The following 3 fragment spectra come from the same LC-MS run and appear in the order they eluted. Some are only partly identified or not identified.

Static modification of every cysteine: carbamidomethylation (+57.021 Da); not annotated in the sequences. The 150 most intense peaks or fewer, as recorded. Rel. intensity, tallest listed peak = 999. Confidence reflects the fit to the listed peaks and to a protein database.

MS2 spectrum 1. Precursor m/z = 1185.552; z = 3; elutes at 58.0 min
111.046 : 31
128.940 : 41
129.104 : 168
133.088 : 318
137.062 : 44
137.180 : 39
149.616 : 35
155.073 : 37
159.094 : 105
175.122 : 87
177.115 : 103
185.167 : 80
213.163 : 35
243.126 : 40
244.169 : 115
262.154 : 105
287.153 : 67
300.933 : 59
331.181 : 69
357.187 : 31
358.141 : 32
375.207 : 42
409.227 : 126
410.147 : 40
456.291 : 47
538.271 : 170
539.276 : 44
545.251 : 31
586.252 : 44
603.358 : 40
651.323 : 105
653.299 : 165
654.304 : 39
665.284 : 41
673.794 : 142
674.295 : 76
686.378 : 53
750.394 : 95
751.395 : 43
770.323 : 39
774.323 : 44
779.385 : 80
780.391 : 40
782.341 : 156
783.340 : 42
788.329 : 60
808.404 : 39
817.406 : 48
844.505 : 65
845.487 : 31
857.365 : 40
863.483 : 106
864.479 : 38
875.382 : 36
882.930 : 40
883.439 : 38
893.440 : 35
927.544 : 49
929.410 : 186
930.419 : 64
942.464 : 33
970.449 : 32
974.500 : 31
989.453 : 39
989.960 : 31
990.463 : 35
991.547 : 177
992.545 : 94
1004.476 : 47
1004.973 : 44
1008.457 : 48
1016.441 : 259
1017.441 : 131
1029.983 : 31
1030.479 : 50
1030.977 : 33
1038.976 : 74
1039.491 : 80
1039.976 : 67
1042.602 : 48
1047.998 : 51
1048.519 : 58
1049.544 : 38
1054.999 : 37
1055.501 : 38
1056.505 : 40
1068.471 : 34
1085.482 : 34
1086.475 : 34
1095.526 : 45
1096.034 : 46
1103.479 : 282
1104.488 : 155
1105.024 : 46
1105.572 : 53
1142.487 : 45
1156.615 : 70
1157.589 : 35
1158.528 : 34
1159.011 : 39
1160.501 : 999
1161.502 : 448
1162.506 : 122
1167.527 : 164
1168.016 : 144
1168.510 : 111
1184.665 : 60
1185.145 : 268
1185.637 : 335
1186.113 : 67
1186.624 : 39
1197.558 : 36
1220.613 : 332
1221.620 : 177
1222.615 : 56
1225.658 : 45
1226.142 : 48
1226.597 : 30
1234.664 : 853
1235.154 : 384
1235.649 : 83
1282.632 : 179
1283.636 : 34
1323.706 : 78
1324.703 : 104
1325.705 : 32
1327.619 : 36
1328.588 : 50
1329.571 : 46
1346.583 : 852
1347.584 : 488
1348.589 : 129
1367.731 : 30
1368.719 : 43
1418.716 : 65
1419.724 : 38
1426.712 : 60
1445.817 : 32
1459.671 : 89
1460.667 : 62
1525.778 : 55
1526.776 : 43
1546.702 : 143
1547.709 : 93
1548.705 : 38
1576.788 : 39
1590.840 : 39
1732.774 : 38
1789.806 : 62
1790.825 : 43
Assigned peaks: y1 (175.122); y2 (262.154); y3 (409.227); y4 (538.271); y5 (653.299); y6 (782.341); y7 (929.410); y8 (1016.441); y9 (1103.479); y10 (1160.501); y11 (1346.583); y11++ (673.794); y12 (1459.671); y13 (1546.702); y15 (1732.774); y16 (1789.806); y20++ (1068.471); y22++ (1167.527); b2 (213.163); b4 (456.291); b5 (603.358); b6 (750.394); b7 (863.483); b8 (991.547); b11 (1220.613); b13 (1418.716); b15 (1576.788); b16++ (817.406); b17++ (882.930); b20++ (1004.476); b21++ (1047.998); y10-H2O (1142.487); y11-NH3++ (665.284); y22-NH3++ (1159.011); b8-CH4SO (927.544); b11-CH4SO (1156.615); b16-H2O++ (808.404); b21-H2O++ (1038.976); b22-H2O++ (1095.526); a2 (185.167); int(QGGD) (358.141); int(DFM(+15.99)) (410.147); imm. W (159.094); y4 isotope (539.276); y5 isotope (654.304); y11++ isotope (674.295); b6 isotope (751.395); y6 isotope (783.340); b7 isotope (864.479); b17++ isotope (883.439); y7 isotope (930.419); b8 isotope (992.545); b20++ isotope (1004.973); y8 isotope (1017.441); b22-H2O++ isotope (1096.034); y9 isotope (1104.488); y10 isotope (1161.502); y10 2nd isotope (1162.506); b11 isotope (1221.620); b11 2nd isotope (1222.615); y11 isotope (1347.584); y11 2nd isotope (1348.589); b13 isotope (1419.724); y12 isotope (1460.667); y13 isotope (1547.709); y13 2nd isotope (1548.705)
Best match: VIKDFM(+15.99)LQGGDPTGTGMGGESIWGSSFEDEFSR via the M+1 peak
Confidence: 0.99
Taxon: Brochothrix thermosphacta

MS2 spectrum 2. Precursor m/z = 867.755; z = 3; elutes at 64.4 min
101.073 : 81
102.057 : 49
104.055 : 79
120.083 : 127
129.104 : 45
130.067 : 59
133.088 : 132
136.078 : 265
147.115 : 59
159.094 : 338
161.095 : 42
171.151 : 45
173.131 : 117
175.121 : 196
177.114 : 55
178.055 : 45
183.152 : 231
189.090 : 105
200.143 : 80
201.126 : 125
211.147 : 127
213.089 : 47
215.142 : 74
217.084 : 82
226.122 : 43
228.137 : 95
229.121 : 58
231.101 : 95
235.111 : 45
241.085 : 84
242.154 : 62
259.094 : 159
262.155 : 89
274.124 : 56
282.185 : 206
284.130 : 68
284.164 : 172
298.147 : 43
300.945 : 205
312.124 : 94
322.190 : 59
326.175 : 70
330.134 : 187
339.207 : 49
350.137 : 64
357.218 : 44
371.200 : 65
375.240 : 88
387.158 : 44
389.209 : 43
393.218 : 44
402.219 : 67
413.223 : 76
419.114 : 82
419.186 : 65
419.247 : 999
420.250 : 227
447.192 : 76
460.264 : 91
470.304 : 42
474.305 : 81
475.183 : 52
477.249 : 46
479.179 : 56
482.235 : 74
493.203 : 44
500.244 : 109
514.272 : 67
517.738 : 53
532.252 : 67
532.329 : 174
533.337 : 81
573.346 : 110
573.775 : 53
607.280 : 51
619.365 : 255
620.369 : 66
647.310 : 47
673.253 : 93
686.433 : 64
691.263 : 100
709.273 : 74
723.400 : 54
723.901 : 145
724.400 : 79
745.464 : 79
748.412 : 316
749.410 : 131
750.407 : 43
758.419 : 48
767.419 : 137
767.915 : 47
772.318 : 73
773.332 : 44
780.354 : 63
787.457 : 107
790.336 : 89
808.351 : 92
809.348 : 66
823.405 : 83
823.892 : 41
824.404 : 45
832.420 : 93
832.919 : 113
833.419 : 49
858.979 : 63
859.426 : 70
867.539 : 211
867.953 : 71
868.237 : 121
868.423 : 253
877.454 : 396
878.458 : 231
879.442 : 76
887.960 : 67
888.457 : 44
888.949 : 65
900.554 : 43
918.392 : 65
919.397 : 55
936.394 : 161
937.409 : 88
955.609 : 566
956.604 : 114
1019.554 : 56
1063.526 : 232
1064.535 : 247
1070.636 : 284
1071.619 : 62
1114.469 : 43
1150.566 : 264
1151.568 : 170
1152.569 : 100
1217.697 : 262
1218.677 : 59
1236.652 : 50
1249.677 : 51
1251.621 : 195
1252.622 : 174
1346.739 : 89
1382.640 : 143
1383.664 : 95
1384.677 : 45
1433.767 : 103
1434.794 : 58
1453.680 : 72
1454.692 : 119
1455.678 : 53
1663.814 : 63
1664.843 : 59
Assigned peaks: y1 (175.121); y2 (322.190); y3 (419.247); y4 (532.329); y5 (619.365); y6 (748.412); y7 (877.454); y8 (1063.526); y9 (1150.566); y10 (1251.621); y11 (1382.640); y12 (1453.680); y14 (1663.814); y14++ (832.420); b2 (259.094); b3 (330.134); b4 (493.203); b6 (709.273); b7 (808.351); b8 (936.394); y3-NH3 (402.219); y7-H2O (859.426); y14-H2O++ (823.405); y14-NH3++ (823.892); b2-H2O (241.085); b3-H2O (312.124); b4-H2O (475.183); b6-H2O (691.263); b7-H2O (790.336); b8-H2O (918.392); a1 (102.057); a2 (231.101); a7 (780.354); int(TS-CO) (161.095); int(TV-CO) (173.131); int(PL-CO) (183.152); int(TS) (189.090); int(VQ-CO) (200.143); int(TV) (201.126); int(PL) (211.147); int(DT) (217.084); int(QP) (226.122); int(VQ) (228.137); int(AY) (235.111); int(SW) (274.124); int(PLA) (282.185); int(QPL) (339.207); int(AYD) (350.137); int(PLAM) (413.223); int(EAYD) (479.179); int(PLAMT) (514.272); imm. Q (101.073); imm. M (104.055); imm. F (120.083); imm. Y (136.078); imm. W (159.094); y3 isotope (420.250); y4 isotope (533.337); y5 isotope (620.369); y6 isotope (749.410); y6 2nd isotope (750.407); b7 isotope (809.348); y14++ isotope (832.919); y14++ 2nd isotope (833.419); y7 isotope (878.458); b8-H2O isotope (919.397); y8 isotope (1064.535); y9 isotope (1151.568); y9 2nd isotope (1152.569); y10 isotope (1252.622); y12 isotope (1454.692)
Best match: EEAYDTVQPLAMTSWEESLPFR via the M+2 peak
Confidence: 0.99

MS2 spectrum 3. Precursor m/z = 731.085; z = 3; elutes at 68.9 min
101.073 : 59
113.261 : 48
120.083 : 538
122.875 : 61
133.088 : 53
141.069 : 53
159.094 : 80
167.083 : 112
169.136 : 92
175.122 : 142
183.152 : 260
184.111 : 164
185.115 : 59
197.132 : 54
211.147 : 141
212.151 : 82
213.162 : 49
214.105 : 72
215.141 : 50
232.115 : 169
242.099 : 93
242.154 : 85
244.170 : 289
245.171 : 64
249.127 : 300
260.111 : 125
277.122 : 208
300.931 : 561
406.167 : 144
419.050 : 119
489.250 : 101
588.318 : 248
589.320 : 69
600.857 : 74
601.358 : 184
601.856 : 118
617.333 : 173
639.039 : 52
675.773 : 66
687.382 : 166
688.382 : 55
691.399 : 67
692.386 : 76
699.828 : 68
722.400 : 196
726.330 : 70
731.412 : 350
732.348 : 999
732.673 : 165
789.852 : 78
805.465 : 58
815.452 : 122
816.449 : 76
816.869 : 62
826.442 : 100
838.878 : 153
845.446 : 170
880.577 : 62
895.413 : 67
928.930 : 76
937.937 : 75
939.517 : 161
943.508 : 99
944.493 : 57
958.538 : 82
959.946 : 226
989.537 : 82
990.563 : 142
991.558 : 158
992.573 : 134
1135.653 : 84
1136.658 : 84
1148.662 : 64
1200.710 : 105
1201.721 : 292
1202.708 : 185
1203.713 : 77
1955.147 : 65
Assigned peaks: y1 (175.122); y4 (489.250); y5 (588.318); y6 (687.382); y7 (815.452); y8 (943.508); b7 (826.442); b10 (1135.653); imm. Q (101.073); y5 isotope (589.320); y6 isotope (688.382); y7 isotope (816.449); b10 isotope (1136.658)
Best match: IN(+0.98)NIQEILPVLQQVVEQGR
Confidence: 0.55
Other contenders: INN(+0.98)IQEILPVLQQVVEQGR - 0.25; INNIQ(+0.98)EILPVLQQVVEQGR - 0.05

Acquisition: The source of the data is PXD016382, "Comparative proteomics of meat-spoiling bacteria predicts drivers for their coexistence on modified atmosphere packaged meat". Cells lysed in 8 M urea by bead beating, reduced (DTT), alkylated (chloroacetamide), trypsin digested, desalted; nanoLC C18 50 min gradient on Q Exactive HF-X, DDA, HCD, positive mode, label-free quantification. Recorded for this sample: material: bacterial cells; medium: meat simulation medium; time: exponential growth phase. Enzyme used for proteolysis: trypsin. The peptide ions were fragmented by HCD; the mass spectrometer was Q Exactive HF-X.